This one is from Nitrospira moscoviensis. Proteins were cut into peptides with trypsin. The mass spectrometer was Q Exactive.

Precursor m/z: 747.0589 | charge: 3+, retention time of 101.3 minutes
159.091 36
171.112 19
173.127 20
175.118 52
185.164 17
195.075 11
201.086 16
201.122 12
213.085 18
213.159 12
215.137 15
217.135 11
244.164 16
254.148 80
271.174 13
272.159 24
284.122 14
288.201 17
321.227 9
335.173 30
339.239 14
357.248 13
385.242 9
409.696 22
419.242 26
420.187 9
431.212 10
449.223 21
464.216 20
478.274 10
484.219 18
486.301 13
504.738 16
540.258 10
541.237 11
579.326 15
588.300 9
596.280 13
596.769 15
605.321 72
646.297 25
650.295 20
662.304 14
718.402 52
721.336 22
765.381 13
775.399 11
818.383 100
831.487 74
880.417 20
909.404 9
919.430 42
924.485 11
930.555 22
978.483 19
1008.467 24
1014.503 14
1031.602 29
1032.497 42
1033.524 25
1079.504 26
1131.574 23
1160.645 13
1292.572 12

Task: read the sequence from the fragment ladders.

Since the precursor at m/z 747.0589 has charge 3+, its neutral mass is 2238.155 Da.

y series, C-terminal residue first, counted from water plus a proton (19.018):
y1 175.118: +156.100 = R
y2 288.201: +113.083 = L/I
y3 419.242: +131.041 = M
y4 605.321: +186.079 = W
y5 718.402: +113.081 = L/I
y6 831.487: +113.085 = L/I
y7 930.555: +99.068 = V
y8 1031.602: +101.047 = T
y9 1160.645: +129.043 = E
Gap between the last y ion and the whole peptide (MH+): 1078.52 = an open gap

b ladder, starting at 1.007 for a proton, read from the N-terminus:
b2 171.112: +170.105 = a gap that may be A + V, or G + L/I (this step gives no order)
b ion 478.274: +307.162 = an open gap
b ion 579.326: +101.052 = T
b ion 765.381: +186.055 = a gap that may be A + D, or E + G (this step gives no order)
b ion 880.417: +115.036 = D
b ion 1008.467: +128.050 = Q
b ion 1079.504: +71.037 = A

From these steps alone: [170.105][307.162]T[186.055]DQAETVLLWMLR. L stands for leucine or isoleucine, which have the same mass.

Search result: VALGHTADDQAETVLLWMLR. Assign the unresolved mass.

Gap 170.105 -> VA (170.106)
Gap 307.162 -> LGH (307.164)
Gap 186.055 -> AD (186.064)
Total: 2238.147 Da calculated, 2238.155 Da from the precursor.

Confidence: 90%
Interpreted peaks: imm W 159.091; b2 171.112; internal TV-CO 173.127; y1 175.118; internal VL-CO 185.164; internal AE 201.086; internal TV 201.122; internal VL 213.159; y2-NH3 271.174; y2 288.201; y3 419.242; internal LWM 431.212; b5 478.274; b10++ 504.738; b11++ 540.258; b6 579.326; y4 605.321; b13-H2O++ 646.297; y5 718.402; b8 765.381; y6 831.487; b9 880.417; y7 930.555; y17++ 978.483; b10 1008.467; y8 1031.602; b11 1079.504; y9 1160.645; b13-NH3 1292.572